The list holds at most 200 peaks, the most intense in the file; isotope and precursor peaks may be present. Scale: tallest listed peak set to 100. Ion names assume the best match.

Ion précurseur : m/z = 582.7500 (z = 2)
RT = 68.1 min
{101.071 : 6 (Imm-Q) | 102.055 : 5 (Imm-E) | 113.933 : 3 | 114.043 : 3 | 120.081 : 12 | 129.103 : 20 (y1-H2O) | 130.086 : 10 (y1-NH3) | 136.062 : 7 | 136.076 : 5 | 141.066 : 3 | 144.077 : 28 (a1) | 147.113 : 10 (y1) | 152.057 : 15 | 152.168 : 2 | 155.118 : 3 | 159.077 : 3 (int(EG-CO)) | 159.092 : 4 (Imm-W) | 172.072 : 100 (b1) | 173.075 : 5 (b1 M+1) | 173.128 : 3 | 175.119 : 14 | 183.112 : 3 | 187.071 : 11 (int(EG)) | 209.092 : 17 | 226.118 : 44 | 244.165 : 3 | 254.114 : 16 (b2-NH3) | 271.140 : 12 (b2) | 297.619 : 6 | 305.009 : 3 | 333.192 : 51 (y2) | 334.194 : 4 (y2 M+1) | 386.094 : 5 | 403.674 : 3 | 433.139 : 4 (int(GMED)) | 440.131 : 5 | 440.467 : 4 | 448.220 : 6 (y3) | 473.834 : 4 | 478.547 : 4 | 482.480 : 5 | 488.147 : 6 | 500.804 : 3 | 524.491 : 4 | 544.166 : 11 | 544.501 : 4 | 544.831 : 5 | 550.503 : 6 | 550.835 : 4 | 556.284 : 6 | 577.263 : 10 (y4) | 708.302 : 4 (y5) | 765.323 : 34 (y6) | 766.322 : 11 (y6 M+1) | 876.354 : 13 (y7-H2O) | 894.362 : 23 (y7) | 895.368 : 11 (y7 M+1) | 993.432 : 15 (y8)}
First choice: (+43.01)-QVEGMEDWK
Match confidence: 90%
Molecular formula: C49H73N13O18S | Theoretical neutral mass: 1163.4917 Da | Precursor mass error: -5.4 ppm | Bonds covered: 8 of 8 | Neutral mass: 1163.485 Da | Residues whose order the peaks leave open: none

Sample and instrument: Source organism: Homo sapiens. The sample: method: Q Exactive. The peptides result from digestion with trypsin. Fragmentation mode: HCD.